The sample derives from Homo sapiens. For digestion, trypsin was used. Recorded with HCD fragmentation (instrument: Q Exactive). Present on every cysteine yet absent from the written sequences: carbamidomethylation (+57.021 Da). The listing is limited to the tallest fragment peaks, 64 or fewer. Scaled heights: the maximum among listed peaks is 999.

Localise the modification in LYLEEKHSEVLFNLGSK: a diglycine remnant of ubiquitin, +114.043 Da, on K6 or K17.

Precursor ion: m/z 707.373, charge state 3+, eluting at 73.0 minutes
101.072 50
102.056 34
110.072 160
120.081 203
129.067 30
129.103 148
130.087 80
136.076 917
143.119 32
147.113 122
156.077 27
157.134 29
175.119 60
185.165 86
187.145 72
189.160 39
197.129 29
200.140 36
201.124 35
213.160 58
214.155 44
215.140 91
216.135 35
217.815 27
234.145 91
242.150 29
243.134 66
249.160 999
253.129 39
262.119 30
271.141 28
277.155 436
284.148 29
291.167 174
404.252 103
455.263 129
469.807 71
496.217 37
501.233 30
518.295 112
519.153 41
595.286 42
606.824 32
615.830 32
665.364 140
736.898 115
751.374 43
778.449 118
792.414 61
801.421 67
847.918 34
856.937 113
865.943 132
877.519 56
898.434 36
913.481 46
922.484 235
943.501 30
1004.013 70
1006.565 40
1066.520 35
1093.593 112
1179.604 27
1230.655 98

y1 at 147.113, y3 at 291.167 and y6 at 665.364 can be matched with the modification on K6, but not with it on K17. It sits on K6: LYLEEK(+114.04)HSEVLFNLGSK.

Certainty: 0.99
Labelled peaks:
imm. E	102.056
imm. H	110.072
imm. F	120.081
y1-H2O	129.103
y1-NH3	130.087
imm. Y	136.076
y1	147.113
int. VL-CO	185.165
int. VL	213.160
int. LE-CO	215.140
y2-H2O	216.135
y2	234.145
int. LE	243.134
a2	249.160
int. FN	262.119
b2	277.155
y3	291.167
y4	404.252
int. EEK(+114.04)	501.233
y5	518.295
y11-H2O²⁺	606.824
y11²⁺	615.830
y6	665.364
y12²⁺	736.898
y7	778.449
y13-H2O²⁺	792.414
y13²⁺	801.421
y14-H2O²⁺	856.937
y14²⁺	865.943
y8	877.519
y15-H2O²⁺	913.481
y15²⁺	922.484
y16²⁺	1004.013
y9	1006.565
y10	1093.593
y11	1230.655